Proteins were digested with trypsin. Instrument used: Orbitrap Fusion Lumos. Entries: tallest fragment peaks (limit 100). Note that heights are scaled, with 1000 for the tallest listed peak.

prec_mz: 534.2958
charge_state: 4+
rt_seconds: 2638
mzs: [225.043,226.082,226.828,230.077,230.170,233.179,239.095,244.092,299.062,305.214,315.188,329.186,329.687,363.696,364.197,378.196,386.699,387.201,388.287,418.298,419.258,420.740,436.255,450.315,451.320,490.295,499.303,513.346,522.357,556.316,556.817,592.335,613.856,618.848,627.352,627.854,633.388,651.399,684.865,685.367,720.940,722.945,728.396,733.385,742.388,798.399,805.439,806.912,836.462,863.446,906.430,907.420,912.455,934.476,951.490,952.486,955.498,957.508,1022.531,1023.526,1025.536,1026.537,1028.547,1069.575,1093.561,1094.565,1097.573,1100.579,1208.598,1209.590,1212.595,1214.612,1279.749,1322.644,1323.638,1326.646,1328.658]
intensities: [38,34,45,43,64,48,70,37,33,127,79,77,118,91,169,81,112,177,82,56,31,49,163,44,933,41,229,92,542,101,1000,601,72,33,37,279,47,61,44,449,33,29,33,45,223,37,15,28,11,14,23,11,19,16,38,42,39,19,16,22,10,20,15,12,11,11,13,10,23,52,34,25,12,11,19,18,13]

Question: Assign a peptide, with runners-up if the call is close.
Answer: [TMTpro]-MEK[TMTpro]DAADNEAK[TMTpro] - very high, 99%

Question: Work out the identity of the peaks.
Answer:
ion	m/z
b4++	556.82
y1	451.32
b5++	592.34
y2	522.36
b7++	685.37
b6++	627.85
b3++	499.30
b8++	742.39
b1	436.26
cleaved tag	305.21
y3	651.40
y3-H2O	633.39
b8-H2O++	733.39
int(DN)	230.08
b3-H2O++	490.30
int(NE)	244.09
b9-NH3++	798.40
int(NE-H2O)	226.08
b6-H2O++	618.85
b9++	806.91
y6-NH3	934.48
y5-NH3	863.45

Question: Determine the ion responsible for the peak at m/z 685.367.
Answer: Ion: b7++. m/z: 685.367. Corresponds to the first 7 residues (MEKDAAD), charge 2+.

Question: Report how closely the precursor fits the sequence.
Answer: By calculation the m/z is 534.2962, which means an error of -0.8 ppm.